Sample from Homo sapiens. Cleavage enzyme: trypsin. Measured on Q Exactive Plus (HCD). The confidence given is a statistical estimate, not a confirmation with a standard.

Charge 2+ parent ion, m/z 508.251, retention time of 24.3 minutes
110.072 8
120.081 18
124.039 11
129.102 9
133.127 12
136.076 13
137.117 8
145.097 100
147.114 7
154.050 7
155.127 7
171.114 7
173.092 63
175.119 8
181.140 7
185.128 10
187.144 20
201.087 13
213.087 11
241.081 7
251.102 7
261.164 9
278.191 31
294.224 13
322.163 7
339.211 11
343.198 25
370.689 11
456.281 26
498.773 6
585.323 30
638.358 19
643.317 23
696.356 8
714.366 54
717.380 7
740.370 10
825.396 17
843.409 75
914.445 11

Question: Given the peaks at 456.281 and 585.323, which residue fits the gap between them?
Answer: The separation is 129.042, consistent with glutamate (E) at residue mass 129.043.

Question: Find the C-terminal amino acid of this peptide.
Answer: Residue: arginine (R).

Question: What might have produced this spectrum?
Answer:
  TAEEELSAR(+10.01)	very high, 99%

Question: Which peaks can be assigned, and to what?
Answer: 185.128 y_1, 343.198 y_3, 456.281 y_4, 585.323 y_5, 714.366 y_6, 843.409 y_7, 914.445 y_8, 173.092 b_2, 696.356 y_6-H2O, 825.396 y_7-H2O, 145.097 a_2, 201.087 int AE